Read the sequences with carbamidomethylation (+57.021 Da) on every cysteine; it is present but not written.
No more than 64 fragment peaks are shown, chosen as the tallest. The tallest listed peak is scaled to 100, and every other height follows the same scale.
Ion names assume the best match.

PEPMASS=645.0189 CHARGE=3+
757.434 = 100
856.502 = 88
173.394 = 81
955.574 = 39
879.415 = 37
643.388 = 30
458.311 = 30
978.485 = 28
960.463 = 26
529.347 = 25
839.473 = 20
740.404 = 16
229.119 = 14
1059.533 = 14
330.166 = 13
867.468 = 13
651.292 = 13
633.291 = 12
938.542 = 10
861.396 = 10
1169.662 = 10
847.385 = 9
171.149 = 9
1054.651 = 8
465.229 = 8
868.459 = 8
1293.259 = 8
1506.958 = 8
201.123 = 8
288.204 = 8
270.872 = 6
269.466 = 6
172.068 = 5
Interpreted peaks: {"288.204": "y2", "458.311": "y4", "529.347": "y5", "643.388": "y6", "757.434": "y7", "856.502": "y8", "955.574": "y9", "1054.651": "y10", "1169.662": "y11", "229.119": "b2", "330.166": "b3", "651.292": "b6", "879.415": "b8", "978.485": "b9", "740.404": "y7-NH3", "839.473": "y8-NH3", "938.542": "y9-NH3", "633.291": "b6-H2O", "861.396": "b8-H2O", "960.463": "b9-H2O", "1059.533": "b10-H2O", "201.123": "a2"}
Interpretation: IDTYGTLDVVVNNAGILR
Confidence: 99%
Calculated monoisotopic mass: 1932.0316 Da; Mass error: +1.7 ppm; Share of listed intensity explained: 78%; Termini: one end was not made by the enzyme; Order not shown by the fragments: I1-D2, Y4-T6, G15-I16, L17-R18

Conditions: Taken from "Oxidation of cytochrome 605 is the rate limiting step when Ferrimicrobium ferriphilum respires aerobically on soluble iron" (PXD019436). Source species: Ferrimicrobium acidiphilum DSM 19497. The sample: run type: fraction series; strain: DSM 19497; material: cells; fraction: basic reverse phase fraction 02. Cleaved with trypsin. Acquisition details: instrument Orbitrap Fusion, fragmentation HCD.